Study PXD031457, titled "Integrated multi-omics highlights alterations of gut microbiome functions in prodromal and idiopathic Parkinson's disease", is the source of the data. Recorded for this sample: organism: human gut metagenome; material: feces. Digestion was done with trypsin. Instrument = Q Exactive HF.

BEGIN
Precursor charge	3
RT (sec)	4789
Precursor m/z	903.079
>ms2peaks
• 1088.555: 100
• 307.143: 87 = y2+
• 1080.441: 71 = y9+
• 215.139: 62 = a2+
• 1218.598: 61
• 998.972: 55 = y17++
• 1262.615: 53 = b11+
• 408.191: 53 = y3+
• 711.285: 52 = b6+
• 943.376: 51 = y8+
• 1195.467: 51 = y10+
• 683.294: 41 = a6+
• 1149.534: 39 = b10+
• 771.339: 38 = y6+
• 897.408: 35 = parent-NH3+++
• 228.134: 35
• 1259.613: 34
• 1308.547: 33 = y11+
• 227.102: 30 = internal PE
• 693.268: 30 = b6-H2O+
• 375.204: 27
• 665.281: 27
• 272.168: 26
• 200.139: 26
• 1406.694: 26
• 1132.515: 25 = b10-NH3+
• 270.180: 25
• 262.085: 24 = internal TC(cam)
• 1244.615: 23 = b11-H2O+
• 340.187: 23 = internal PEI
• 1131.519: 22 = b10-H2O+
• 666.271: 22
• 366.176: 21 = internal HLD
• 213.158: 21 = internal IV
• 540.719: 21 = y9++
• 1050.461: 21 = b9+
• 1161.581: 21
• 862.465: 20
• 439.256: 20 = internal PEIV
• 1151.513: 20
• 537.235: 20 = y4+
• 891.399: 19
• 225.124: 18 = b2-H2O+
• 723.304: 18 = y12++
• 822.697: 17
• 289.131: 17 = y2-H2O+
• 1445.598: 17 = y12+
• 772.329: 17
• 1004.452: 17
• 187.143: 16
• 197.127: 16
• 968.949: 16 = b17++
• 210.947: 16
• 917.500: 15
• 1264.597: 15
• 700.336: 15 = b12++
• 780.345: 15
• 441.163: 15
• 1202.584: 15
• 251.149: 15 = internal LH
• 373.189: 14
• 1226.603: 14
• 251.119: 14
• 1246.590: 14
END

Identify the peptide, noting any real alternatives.
ELGC(cam)NHPEIVLHLDHGDSFETC(cam)K
ID confidence: 99%
Another precursor seems to contribute: IGVMFGNPETTTGGNALK, 2+, precursor 903.96. Ions: b3+ 270.18, y9+ 862.47, y11+ 1088.56, y13+ 1259.61, y14+ 1406.69